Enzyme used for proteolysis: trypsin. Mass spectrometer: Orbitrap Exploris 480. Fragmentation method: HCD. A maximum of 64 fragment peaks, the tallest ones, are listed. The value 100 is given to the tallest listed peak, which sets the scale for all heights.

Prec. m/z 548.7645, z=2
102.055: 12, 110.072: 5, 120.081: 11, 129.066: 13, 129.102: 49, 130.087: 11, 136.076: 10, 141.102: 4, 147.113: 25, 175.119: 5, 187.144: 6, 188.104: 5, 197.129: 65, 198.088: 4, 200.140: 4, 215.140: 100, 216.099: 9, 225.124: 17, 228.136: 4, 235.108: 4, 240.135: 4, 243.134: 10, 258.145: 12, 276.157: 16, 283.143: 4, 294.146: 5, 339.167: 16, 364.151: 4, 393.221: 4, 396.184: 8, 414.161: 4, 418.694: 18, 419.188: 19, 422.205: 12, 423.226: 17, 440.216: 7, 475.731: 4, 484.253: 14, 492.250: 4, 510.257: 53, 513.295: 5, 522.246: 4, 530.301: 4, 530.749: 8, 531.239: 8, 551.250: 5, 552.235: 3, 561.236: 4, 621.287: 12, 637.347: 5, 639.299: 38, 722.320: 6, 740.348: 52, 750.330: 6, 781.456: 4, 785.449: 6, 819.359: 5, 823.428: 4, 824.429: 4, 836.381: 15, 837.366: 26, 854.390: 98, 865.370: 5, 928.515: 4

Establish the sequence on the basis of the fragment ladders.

With m/z 548.7645 and charge 2+, the precursor has a neutral mass of 1095.514 Da.

Reading the y ions from the C-terminus, with water plus a proton (19.018) as the start:
y1 147.113: +128.095 = K
y2 276.157: +129.044 = E
y3 423.226: +147.069 = F
y4 510.257: +87.031 = S
y5 639.299: +129.042 = E
y6 740.348: +101.049 = T
y7 854.390: +114.042 = N
How far from the last y ion to MH+? 242.13 = possibly E + L/I, or K + N

These singly charged ions give only part of the sequence: (242.13 Da)NTESFEK.

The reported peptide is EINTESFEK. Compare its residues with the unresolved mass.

EI weighs 242.127, for the gap of 242.13.
Whole peptide: calculated 1095.508 Da, measured 1095.514.

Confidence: 99%
Peak assignments: [(147.113, "y1+"), (276.157, "y2+"), (423.226, "y3+"), (510.257, "y4+"), (639.299, "y5+"), (740.348, "y6+"), (854.390, "y7+"), (243.134, "b2+"), (129.102, "y1-H2O+"), (130.087, "y1-NH3+"), (258.145, "y2-H2O+"), (492.250, "y4-H2O+"), (621.287, "y5-H2O+"), (836.381, "y7-H2O+"), (837.366, "y7-NH3+"), (418.694, "y7-H2O++"), (419.188, "y7-NH3++"), (475.731, "y8-NH3++"), (225.124, "b2-H2O+"), (339.167, "b3-H2O+"), (440.216, "b4-H2O+"), (102.055, "a1+"), (215.140, "a2+"), (188.104, "internal NT-CO"), (198.088, "internal NT-H2O"), (200.140, "internal IN-CO"), (216.099, "internal NT"), (228.136, "internal IN"), (235.108, "internal SF"), (364.151, "internal ESF"), (120.081, "immonium F")]